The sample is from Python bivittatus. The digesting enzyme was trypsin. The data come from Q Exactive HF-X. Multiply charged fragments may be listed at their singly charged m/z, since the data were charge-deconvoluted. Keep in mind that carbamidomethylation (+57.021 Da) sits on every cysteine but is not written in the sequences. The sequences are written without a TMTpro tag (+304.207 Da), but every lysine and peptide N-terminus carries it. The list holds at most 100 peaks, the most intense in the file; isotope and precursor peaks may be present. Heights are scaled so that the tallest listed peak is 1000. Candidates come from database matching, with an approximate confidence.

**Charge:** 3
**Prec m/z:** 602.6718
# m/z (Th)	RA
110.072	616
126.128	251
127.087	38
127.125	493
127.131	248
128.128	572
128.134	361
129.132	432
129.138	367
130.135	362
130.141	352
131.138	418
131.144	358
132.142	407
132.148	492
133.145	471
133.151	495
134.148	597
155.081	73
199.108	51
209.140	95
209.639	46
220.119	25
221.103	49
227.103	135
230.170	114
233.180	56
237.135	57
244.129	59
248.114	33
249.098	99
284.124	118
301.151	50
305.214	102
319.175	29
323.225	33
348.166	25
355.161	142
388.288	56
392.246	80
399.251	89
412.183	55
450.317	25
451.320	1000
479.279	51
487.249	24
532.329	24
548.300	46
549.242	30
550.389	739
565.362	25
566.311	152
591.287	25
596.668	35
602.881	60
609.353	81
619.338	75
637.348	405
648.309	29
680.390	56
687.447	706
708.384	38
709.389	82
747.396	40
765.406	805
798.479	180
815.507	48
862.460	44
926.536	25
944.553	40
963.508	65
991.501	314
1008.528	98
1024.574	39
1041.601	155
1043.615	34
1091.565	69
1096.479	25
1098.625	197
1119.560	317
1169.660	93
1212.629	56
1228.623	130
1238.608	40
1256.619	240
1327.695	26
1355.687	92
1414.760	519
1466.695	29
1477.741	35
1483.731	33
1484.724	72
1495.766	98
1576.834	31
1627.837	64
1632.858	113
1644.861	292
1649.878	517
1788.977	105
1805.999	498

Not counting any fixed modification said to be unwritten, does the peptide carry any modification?
Modifications to report: none.

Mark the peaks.
y1 = 451.320, y2 = 550.389, y3 = 687.447, y4 = 815.507, y5 = 944.553, y6 = 1041.601, y7 = 1098.625, y8 = 1169.660, y11 = 1414.760, b1 = 392.246, b2 = 479.279, b3 = 566.311, b4 = 637.348, b5 = 708.384, b6 = 765.406, b7 = 862.460, b8 = 991.501, b9 = 1119.560, b10 = 1256.619, b11 = 1355.687, y4-17 = 798.479, y5-18 = 926.536, y6-17 = 1024.574, b3-18 = 548.300, b4-18 = 619.338, b6-18 = 747.396, b10-18 = 1238.608, a4 = 609.353, a5 = 680.390, a8 = 963.508, a9 = 1091.565, a10 = 1228.623, a11 = 1327.695, prec-18^3+ = 596.668, prec = 1805.999, internal GP-28 = 127.087, internal GP = 155.081, internal PE-28 = 199.108, internal HV-28 = 209.140, internal PE = 227.103, internal HV = 237.135, internal GPE = 284.124, internal PEQ = 355.161, internal GPEQ = 412.183, internal PEQHV = 591.287, Imm-H = 110.072, tag ion = 305.214, reporter ion = 126.128, reporter ion = 127.125, reporter ion = 127.131, reporter ion = 128.128, reporter ion = 128.134, reporter ion = 129.132, reporter ion = 129.138, reporter ion = 130.135, reporter ion = 130.141, reporter ion = 131.138, reporter ion = 131.144, reporter ion = 132.142, reporter ion = 132.148, reporter ion = 133.145, reporter ion = 133.151, reporter ion = 134.148

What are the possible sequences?
SSSAAGPEQHVK - 99%